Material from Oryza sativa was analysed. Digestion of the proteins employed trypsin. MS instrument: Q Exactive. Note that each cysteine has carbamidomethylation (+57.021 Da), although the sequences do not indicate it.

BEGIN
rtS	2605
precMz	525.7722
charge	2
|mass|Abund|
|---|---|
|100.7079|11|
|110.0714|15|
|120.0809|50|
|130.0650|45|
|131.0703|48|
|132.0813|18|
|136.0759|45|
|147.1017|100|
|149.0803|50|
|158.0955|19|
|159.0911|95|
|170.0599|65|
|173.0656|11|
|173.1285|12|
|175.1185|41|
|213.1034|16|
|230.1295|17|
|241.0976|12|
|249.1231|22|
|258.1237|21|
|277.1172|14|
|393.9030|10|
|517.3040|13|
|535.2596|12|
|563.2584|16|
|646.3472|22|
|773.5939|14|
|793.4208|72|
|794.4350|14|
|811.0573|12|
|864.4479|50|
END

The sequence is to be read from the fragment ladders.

Precursor at m/z 525.7722 and 2+, hence neutral mass 1049.530 Da.

Here is the y series, read from the C-terminus and starting from water plus a proton (19.018):
y1 175.1185: +156.1007 = R
y 517.3040: +342.1855 = tentatively R + W, order unknown
y 646.3472: +129.0432 = E
y 793.4208: +147.0736 = F
y 864.4479: +71.0271 = A
Spacing between the final y ion and MH+: 186.09 = W

Result: WAFE<gap 342.1855>R, incomplete where a mass is shown.

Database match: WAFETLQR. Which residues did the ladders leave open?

342.1855: TLQ, 342.190 by calculation
Peptide mass: 1049.529 Da (calculated).

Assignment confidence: very high
Annotated peaks: 175.1185 (y1 +R), 517.3040 (y4 +TLQ), 646.3472 (y5 +E), 793.4208 (y6 +F), 864.4479 (y7 +A), 258.1237 (b2 +WA), 158.0955 (y1-NH3), 230.1295 (a2), 249.1231 (FE-CO internal), 277.1172 (FE internal), 120.0809 (imm F), 159.0911 (imm W)